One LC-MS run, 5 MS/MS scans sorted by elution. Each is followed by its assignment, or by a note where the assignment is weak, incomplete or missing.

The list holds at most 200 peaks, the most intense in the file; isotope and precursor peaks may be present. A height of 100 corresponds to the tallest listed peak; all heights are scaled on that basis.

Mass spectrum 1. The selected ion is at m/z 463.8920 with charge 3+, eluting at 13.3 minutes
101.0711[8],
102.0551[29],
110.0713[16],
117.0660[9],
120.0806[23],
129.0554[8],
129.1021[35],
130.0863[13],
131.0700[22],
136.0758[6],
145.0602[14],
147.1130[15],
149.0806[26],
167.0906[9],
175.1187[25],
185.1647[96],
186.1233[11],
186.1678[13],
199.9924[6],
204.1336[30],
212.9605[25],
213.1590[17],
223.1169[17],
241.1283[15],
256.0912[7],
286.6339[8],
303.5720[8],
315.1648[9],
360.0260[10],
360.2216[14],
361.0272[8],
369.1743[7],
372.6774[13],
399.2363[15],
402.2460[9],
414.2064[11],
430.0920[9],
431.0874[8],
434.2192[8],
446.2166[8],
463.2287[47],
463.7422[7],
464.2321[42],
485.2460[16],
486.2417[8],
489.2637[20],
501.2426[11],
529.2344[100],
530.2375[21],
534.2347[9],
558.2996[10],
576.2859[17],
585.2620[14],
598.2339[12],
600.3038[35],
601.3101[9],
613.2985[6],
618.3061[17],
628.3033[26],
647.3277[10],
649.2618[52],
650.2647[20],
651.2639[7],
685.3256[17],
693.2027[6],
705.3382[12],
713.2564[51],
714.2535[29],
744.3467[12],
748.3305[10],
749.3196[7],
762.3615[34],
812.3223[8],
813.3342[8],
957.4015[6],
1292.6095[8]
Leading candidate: REEGGVGSEEGVGK
Posterior probability: 99%
Other possibilities: none close
Chemical formula: C55H92N18O24 | Calculated mass: 1388.6532 Da | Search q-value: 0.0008 | Neutral mass: 1388.654 Da | Specificity: one end was not made by the enzyme
Matched peaks: y1 at 147.11, y2 at 204.13, y4 at 360.22, y5 at 489.26, y6 at 618.31, y7 at 705.34, y8 at 762.36, b5 at 529.23, b6 at 628.30, b7 at 685.33, y1-H2O at 129.10, y1-NH3 at 130.09, y2-H2O at 186.12, y6-H2O at 600.30, y8-H2O at 744.35, y8-H2O++ at 372.68, b12-NH3++ at 585.26, a5 at 501.24, E immonium at 102.06, b5 iso1 at 530.24, y6-H2O iso1 at 601.31

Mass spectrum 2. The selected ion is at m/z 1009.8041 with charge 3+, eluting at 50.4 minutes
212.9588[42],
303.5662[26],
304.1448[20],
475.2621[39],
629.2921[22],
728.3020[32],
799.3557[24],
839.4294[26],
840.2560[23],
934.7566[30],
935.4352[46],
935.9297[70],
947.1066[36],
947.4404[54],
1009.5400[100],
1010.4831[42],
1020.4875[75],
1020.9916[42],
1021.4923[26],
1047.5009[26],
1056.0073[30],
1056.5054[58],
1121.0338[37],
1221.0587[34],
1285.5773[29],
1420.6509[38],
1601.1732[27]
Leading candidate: STPTAEAEEAGIGDTSNLEDQAAGHVTQAR as its M+1 isotope
Posterior probability: 35%
Other possibilities: STPTAEAEEAGIGDTSN(deam)LEDQAAGHVTQAR 10%; none of these 55%
Deamidation and a 13C precursor both add about 1 Da.
Neutral mass: 3026.390 Da (M+1 peak)
Matched peaks (best match): y4 at 475.26, y18++ at 935.44, y20++ at 1020.49, y21++ at 1056.01, y21-NH3++ at 1047.50, y18++ iso1 at 935.93, y20++ iso1 at 1020.99, y20++ iso2 at 1021.49, y21++ iso1 at 1056.51

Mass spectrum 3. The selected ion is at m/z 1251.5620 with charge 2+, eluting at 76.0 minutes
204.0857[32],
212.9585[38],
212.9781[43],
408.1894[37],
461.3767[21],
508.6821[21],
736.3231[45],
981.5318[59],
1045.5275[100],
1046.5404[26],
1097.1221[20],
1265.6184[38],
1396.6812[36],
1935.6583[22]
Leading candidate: EVMDTWTNQMGYPVLNVDNM(ox)K as its M+1 isotope
Posterior probability: 85%
Other possibilities: none of these 15%
Chemical formula: C107H165N27O36S3 | Calculated mass: 2500.1073 Da | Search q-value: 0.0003 | Neutral mass: 2501.109 Da (M+1 peak)
Matched peaks: y3 at 408.19, y6 at 736.32, y9 at 1045.53, y11 at 1265.62, y12 at 1396.68, y9-CH4SO at 981.53

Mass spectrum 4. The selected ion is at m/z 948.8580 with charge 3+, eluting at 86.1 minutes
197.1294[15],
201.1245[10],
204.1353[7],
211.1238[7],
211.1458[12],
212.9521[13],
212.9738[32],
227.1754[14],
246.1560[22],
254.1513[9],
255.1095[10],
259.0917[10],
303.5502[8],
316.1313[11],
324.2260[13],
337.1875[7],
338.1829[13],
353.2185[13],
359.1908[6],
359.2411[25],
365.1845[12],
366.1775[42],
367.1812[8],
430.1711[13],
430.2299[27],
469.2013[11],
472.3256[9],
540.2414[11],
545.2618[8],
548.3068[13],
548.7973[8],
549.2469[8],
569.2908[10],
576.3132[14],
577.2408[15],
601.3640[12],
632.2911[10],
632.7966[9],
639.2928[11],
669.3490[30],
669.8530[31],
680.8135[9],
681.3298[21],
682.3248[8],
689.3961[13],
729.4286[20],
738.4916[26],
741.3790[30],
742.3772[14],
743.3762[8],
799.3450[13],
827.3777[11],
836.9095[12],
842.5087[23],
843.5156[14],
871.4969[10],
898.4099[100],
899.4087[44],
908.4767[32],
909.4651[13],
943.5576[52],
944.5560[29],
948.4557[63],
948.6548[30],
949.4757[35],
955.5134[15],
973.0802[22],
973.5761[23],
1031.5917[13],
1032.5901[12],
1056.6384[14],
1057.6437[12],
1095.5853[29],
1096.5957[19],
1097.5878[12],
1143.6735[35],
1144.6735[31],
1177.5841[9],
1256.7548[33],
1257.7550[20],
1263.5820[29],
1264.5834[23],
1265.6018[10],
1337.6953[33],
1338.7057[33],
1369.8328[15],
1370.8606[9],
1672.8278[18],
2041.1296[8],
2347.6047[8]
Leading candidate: APDAGQMQVPPGNPLLLSLTLQELLAR as its M+2 isotope
Posterior probability: 99%
Other possibilities: none close
Chemical formula: C126H212N34O38S | Calculated mass: 2841.5422 Da | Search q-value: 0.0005 | Neutral mass: 2843.552 Da (M+2 peak)
Matched peaks: y2 at 246.16, y3 at 359.24, y4 at 472.33, y5 at 601.36, y6 at 729.43, y7 at 842.51, y8 at 943.56, y9 at 1056.64, y10 at 1143.67, y11 at 1256.75, y12 at 1369.83, y18++ at 973.08, b6 at 540.24, b8 at 799.35, b9 at 898.41, b13 at 1263.58, internal PLL at 324.23, internal PPGN at 366.18, internal PDAGQ at 469.20, internal PPGNPL at 576.31, internal PPGN iso1 at 367.18, y7 iso1 at 843.52, b9 iso1 at 899.41, y8 iso1 at 944.56, y18++ iso1 at 973.58, y9 iso1 at 1057.64, y10 iso1 at 1144.67, y11 iso1 at 1257.76, b13 iso1 at 1264.58

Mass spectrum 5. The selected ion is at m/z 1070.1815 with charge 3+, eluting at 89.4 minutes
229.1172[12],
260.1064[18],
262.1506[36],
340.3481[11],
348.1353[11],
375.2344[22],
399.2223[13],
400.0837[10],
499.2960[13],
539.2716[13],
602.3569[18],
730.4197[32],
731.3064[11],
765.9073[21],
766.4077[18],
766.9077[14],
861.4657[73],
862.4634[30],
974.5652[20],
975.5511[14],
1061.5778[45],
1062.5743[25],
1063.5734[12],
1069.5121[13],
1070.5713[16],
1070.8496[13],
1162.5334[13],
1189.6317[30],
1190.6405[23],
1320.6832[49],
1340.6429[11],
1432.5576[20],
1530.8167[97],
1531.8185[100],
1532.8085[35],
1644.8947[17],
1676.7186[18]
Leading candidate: AMEGLGMDEGDGEGTILPIMQSIMQNLLSR as its M+2 isotope
Posterior probability: 90%
Other possibilities: none close
Chemical formula: C133H224N36O47S4 | Calculated mass: 3205.5127 Da | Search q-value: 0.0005 | Neutral mass: 3207.523 Da (M+2 peak)
Matched peaks: y2 at 262.15, y3 at 375.23, y5 at 602.36, y6 at 730.42, y7 at 861.47, y9 at 1061.58, y10 at 1189.63, y11 at 1320.68, y13 at 1530.82, y13++ at 765.91, b17 at 1676.72, p+++ at 1069.51, internal MQ at 260.11, y13++ iso1 at 766.41, y13++ iso2 at 766.91, y7 iso1 at 862.46, y9 iso1 at 1062.57, y9 iso2 at 1063.57, y10 iso1 at 1190.64, y13 iso1 at 1531.82

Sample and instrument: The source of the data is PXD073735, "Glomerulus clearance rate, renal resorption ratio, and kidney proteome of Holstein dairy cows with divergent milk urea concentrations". Sample species: Bos taurus. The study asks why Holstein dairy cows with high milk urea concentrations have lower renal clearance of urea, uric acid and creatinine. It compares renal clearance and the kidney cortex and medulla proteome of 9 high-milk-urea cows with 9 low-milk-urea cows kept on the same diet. Sample details: strain: German Holstein; material: kidney cortex and medulla; medium: total mixed ration, 15% crude protein. Digestion was done with trypsin. Measured on Q Exactive HF.